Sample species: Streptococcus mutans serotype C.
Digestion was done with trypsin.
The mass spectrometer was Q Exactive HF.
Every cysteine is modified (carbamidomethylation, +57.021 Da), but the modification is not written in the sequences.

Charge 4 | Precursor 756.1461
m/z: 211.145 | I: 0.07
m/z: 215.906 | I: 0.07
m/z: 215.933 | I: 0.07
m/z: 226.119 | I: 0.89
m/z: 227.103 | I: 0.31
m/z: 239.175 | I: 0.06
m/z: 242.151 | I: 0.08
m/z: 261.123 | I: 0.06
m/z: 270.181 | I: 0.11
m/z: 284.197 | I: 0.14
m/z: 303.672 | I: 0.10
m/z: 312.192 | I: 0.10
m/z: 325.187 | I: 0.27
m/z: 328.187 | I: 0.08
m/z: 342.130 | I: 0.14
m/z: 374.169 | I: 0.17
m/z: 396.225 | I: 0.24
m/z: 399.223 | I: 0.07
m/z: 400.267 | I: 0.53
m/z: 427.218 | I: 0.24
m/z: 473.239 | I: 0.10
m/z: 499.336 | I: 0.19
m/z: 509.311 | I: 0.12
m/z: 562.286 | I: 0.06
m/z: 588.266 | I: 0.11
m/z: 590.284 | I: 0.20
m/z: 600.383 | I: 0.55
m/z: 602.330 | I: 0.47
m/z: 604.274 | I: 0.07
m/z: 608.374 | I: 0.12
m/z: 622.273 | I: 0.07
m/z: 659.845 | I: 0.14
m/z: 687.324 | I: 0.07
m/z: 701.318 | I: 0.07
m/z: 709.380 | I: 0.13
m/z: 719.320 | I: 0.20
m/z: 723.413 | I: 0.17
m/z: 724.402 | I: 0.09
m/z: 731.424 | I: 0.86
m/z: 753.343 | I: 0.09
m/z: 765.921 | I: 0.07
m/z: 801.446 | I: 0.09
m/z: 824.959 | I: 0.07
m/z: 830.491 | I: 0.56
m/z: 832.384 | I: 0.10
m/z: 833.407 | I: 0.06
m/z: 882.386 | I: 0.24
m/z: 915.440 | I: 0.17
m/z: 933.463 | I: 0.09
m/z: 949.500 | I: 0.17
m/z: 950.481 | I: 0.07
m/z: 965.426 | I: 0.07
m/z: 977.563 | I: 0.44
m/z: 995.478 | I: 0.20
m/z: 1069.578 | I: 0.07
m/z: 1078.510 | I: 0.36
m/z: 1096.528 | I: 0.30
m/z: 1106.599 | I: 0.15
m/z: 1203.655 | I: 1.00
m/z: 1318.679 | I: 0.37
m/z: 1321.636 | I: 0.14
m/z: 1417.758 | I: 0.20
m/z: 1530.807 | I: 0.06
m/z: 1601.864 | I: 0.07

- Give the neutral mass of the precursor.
  Evaluating 4 × (m/z − 1.00728) gives 3020.555 Da.

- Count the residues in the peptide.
  Its length is 26 residues.

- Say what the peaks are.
  211.145 = int(PL), 226.119 = int(PQ), 227.103 = int(PE), 261.123 = b2+, 284.197 = int(VAI), 312.192 = int(PLT), 325.187 = int(PQV), 328.187 = int(IVD), 342.130 = int(DPE), 374.169 = int(PEF), 396.225 = int(PQVA), 399.223 = int(AIVD), 400.267 = y3+, 427.218 = int(PLTD), 473.239 = int(PEFV), 499.336 = y4+, 509.311 = int(PQVAI), 562.286 = a5+, 590.284 = b5+, 600.383 = y5+, 602.330 = y10++, 608.374 = int(PQVAIV), 659.845 = y11++, 709.380 = y12++, 719.320 = int(PLTDYE), 731.424 = y6+, 753.343 = b6+, 765.921 = y13++, 801.446 = y14++, 830.491 = y7+, 882.386 = b7+, 977.563 = y8+, 995.478 = b8+, 1078.510 = b9-H2O+, 1096.528 = b9+, 1106.599 = y9+, 1203.655 = y10+, 1318.679 = y11+, 1321.636 = b11+, 1417.758 = y12+, 1601.864 = y14+

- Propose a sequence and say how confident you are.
  YPLTDYELTPQVAIVDPEFVMTVPKR
Certainty: 99%

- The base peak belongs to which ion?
  The ion observed at m/z 1203.655 is y10+. It represents the last 10 residues (PEFVMTVPKR), charge 1+.

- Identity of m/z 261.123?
  The ion b2+ gives the peak at m/z 261.123; it corresponds to the first 2 residues (YP), charge 1+.

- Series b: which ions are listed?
  b2, b5, b6, b7, b8, b9 and b11.